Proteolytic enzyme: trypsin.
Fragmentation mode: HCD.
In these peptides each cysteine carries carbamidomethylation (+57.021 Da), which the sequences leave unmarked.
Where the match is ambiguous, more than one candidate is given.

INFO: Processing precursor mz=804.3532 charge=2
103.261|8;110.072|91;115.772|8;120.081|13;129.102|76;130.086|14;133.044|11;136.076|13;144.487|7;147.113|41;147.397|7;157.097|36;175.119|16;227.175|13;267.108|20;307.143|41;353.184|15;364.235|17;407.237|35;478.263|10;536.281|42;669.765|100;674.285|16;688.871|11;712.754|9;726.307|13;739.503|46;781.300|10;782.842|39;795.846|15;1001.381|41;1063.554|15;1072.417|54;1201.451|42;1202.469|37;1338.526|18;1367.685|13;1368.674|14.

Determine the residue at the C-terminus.
Lysine, symbol K.

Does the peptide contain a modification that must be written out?
Yes, it carries carbamylation on the N-terminus.

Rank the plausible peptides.
[+43.0058]-IIHEAGYSEEECK
ID confidence: near certain, 99%

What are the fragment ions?
immonium H at 110.072, a1 at 129.102, y1-NH3 at 130.086, immonium C(cam) at 133.044, immonium Y at 136.076, y1 at 147.113, b1 at 157.097, internal-HE at 267.108, y2 at 307.143, b3 at 407.237, b4 at 536.281, y11++ at 669.765, y12++ at 726.307, y6 at 781.300, precursor-NH3++ at 795.846, y8 at 1001.381, y9 at 1072.417, y10 at 1201.451, y11 at 1338.526